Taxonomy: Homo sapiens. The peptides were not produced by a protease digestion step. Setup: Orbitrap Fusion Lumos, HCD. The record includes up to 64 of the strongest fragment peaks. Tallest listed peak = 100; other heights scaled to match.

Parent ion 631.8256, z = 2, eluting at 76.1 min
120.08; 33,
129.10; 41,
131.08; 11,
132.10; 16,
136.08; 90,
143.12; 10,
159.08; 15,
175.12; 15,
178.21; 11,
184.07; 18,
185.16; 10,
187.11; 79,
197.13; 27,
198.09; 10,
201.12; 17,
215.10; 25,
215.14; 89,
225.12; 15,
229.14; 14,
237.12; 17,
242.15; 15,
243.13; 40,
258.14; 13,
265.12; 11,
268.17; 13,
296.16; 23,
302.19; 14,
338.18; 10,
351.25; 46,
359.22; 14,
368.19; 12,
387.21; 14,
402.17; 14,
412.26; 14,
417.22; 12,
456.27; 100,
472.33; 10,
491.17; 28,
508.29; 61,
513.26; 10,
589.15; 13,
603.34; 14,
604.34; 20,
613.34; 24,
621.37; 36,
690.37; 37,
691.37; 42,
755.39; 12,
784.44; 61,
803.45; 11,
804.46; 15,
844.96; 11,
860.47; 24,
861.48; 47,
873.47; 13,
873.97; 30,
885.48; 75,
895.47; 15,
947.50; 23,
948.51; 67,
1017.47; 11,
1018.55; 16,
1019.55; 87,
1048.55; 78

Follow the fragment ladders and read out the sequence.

In neutral form, the 2+ precursor at m/z 631.8256 has a mass of 1261.637 Da.

The y-ion series, read from the C-terminus, with a start of 19.018 (water plus a proton):
y1 175.12: +156.10 = R
y2 338.18: +163.06 = Y
y4 508.29: +170.11 = a gap (could be A + V, or G + L/I, in either order)
y5 621.37: +113.08 = L/I
y6 784.44: +163.07 = Y
y7 885.48: +101.04 = T
y8 1048.55: +163.07 = Y
From the final y ion to the full peptide (MH+): 214.09 = a gap (could be D + V, in either order)

Combined: (214.09 Da)YTYL(170.11 Da)YR. These steps give only the mass of each gap. L stands for leucine or isoleucine, which have the same mass.

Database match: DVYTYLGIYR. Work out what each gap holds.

214.09 Da is DV, whose residues add up to 214.095.
170.11 Da is GI, whose residues add up to 170.106.
Its calculated mass is 1261.634 Da, and the precursor gives 1261.637.

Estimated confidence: almost certain
Peak labels:
ion	m/z
immonium Y	136.08
y1	175.12
a2	187.11
b2	215.10
y2	338.18
y4	508.29
y5-NH3	604.34
y5	621.37
y6	784.44
y7	885.48
y8	1048.55